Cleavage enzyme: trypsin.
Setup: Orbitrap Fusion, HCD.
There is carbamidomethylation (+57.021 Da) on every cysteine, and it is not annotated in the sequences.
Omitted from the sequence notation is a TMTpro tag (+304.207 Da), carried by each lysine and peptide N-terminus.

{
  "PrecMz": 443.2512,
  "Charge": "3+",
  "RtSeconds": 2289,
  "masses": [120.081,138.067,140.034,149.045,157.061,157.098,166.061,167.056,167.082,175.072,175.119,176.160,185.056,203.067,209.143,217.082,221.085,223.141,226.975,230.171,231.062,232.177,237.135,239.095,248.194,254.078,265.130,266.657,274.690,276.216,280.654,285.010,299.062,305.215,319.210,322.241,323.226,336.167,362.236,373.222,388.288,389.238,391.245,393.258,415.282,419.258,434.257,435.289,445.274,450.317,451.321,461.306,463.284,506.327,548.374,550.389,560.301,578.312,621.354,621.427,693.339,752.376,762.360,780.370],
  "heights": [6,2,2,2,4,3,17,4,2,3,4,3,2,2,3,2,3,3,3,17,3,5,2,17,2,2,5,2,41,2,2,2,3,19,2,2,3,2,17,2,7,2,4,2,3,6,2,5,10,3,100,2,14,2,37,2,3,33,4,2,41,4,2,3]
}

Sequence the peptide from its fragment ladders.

A neutral mass of 1326.732 Da follows from the precursor at m/z 443.2512 with charge 3+.

The b ions, taken from the N-terminus, build up from a proton (1.007):
b1 362.236: +361.229 = G with the terminal +304.21
b2 463.284: +101.048 = T
b3 578.312: +115.028 = D
b4 693.339: +115.027 = D
b5 780.370: +87.031 = S
Subtracting water and the last b ion from MH+: 529.36 = a mass that would fit K(+304.21) + P

Reading, N- to C-terminus: GTDDS[gap 529.36] (unresolved stretches are given as masses).

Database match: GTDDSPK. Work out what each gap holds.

PK(+304.21) accounts for the 529.36 gap (calc. 529.355).
The whole peptide comes to 1326.728 Da, against 1326.732 measured.

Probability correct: 0.98
Fragment matches: 451.321 y1, 548.374 y2, 274.690 y2^2, 362.236 b1, 463.284 b2, 578.312 b3, 693.339 b4, 780.370 b5, 445.274 b2-18, 560.301 b3-18, 762.360 b5-18, 435.289 a2, 752.376 a5, 175.072 int(DS-28), 185.056 int(DS-18), 203.067 int(DS), 217.082 int(TD), 231.062 int(DD), 305.215 whole tag